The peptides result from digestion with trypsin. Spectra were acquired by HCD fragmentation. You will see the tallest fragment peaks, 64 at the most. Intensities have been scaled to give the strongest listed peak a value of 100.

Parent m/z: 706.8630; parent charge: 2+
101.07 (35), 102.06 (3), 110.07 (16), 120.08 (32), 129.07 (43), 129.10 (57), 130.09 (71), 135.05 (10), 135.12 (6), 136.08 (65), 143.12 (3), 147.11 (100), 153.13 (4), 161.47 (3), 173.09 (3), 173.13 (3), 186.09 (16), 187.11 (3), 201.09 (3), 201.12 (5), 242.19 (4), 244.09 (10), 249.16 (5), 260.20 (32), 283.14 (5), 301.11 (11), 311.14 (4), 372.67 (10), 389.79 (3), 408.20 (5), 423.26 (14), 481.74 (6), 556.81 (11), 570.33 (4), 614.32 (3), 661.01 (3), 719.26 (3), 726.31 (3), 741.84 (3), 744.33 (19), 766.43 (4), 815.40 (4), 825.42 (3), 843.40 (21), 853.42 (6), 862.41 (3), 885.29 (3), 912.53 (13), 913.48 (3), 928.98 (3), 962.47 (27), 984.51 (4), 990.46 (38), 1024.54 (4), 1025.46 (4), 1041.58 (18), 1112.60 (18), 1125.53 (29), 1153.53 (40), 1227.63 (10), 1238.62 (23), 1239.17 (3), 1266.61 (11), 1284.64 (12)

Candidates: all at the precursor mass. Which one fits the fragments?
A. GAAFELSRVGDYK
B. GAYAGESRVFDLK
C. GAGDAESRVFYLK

Option C. Matching b and y ions: 4 for A, 6 for B and 20 for C.

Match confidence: 99%
Assigned peaks: 101.07 (a2) | 102.06 (imm(E)) | 120.08 (imm(F)) | 129.07 (b2) | 129.10 (y1-H2O) | 130.09 (y1-NH3) | 136.08 (imm(Y)) | 147.11 (y1) | 173.09 (internal-AE-CO) | 186.09 (b3) | 201.09 (internal-AE) | 242.19 (y2-H2O) | 244.09 (internal-AGD) | 260.20 (y2) | 283.14 (internal-FY-CO) | 301.11 (b4) | 311.14 (internal-FY) | 372.67 (b8++) | 423.26 (y3) | 556.81 (y9++) | 570.33 (y4) | 614.32 (y10++) | 726.31 (b8-H2O) | 744.33 (b8) | 815.40 (a9) | 843.40 (b9) | 912.53 (y7) | 962.47 (a10) | 990.46 (b10) | 1024.54 (y8-NH3) | 1041.58 (y8) | 1112.60 (y9) | 1125.53 (a11) | 1153.53 (b11) | 1227.63 (y10) | 1238.62 (a12) | 1266.61 (b12) | 1284.64 (y11)